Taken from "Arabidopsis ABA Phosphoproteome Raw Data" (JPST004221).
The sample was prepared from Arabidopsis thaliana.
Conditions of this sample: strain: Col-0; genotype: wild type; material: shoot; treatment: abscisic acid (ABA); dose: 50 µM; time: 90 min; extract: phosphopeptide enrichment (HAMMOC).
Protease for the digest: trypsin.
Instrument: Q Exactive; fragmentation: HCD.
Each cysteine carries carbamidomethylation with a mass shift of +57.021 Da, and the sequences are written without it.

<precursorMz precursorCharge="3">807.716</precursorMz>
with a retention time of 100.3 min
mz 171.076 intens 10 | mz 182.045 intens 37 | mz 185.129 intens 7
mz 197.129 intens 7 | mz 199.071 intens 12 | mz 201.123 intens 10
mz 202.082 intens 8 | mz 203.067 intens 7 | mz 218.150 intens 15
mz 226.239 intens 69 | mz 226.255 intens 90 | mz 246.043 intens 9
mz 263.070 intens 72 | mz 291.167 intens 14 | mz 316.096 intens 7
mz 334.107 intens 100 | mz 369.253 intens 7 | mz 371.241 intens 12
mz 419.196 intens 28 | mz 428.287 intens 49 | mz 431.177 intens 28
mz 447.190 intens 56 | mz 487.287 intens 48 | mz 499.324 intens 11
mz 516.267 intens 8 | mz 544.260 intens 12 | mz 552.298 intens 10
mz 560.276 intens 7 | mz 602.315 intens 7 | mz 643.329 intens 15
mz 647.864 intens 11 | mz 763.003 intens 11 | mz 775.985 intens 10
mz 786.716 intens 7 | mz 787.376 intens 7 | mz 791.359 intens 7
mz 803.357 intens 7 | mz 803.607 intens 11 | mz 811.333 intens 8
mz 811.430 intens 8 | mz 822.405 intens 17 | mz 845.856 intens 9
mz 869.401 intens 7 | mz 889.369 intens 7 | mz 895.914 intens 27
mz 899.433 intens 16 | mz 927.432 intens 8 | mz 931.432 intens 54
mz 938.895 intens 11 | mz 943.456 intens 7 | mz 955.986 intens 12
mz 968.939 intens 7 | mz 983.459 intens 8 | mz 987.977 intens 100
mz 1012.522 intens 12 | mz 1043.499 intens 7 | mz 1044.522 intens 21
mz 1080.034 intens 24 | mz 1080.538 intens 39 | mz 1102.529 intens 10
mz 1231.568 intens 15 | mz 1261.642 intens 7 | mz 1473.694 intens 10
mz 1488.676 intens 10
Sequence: DM[Oxidation]AIIAM[Oxidation]GIEIESHEFDPVGSK (very strong, 99%)
Calculated mass: 2420.1240 Da; Matched intensity: 55%; Source protein: Glutathione S-transferase F6 (GSTF6, P42760); Protein's organism: Arabidopsis thaliana; Residues whose order the peaks leave open: D1-M2, G8-I9, E10-I11, S13-F16, P18-V19, G20-K22
Matched peaks:
| m/z | ion |
|---|---|
| 185.129 | internal AI |
| 197.129 | internal PV |
| 199.071 | b2-64 |
| 263.070 | b2 |
| 291.167 | y3 |
| 316.096 | b3-18 |
| 334.107 | b3 |
| 369.253 | internal AIIA |
| 419.196 | a4 |
| 447.190 | b4 |
| 487.287 | y5 |
| 560.276 | b5 |
| 602.315 | y6 |
| 822.405 | y15(2+) |
| 895.914 | y16(2+) |
| 899.433 | y17-64(2+) |
| 931.432 | y17(2+) |
| 987.977 | y18(2+) |
| 1012.522 | y19-64(2+) |
| 1044.522 | y19(2+) |
| 1080.034 | y20(2+) |
| 1080.538 | y20(2+)+i |
| 1102.529 | y10 |
| 1231.568 | y11 |
| 1473.694 | y13 |